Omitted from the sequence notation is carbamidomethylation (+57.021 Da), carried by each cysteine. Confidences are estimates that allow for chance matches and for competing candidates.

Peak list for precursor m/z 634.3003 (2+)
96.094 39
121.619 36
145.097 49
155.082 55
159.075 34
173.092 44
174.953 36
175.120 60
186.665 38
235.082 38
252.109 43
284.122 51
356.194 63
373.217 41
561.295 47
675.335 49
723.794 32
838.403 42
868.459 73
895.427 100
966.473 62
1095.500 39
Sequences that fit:
1. ATEAGYNSELGR (prob. 0.99)
Modified residues: none
Chemical formula: C52H82N16O21
Cleavages seen: 7 of 11
From protein: Non-repetitive nucleoporin (ASPBRDRAFT_29283, A0A1L9UL06)
Taxon: Aspergillus brasiliensis
Residues whose order the peaks leave open: A1-T2, S8-G11
Fragment ions:
m/z 145.097: a2
m/z 155.082: b2-18
m/z 173.092: b2
m/z 175.120: y1
m/z 284.122: b3-18
m/z 561.295: y5
m/z 675.335: y6
m/z 838.403: y7
m/z 895.427: y8
m/z 966.473: y9
m/z 1095.500: y10

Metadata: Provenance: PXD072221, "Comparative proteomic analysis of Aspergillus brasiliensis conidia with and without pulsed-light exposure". Sample: Aspergillus brasiliensis CBS 101740. Experimental condition: strain: CBS 101740; material: conidia; treatment: untreated control; dose: 0 J/cm2. Digestion enzyme: trypsin. Mass spectrometer: Q Exactive HF.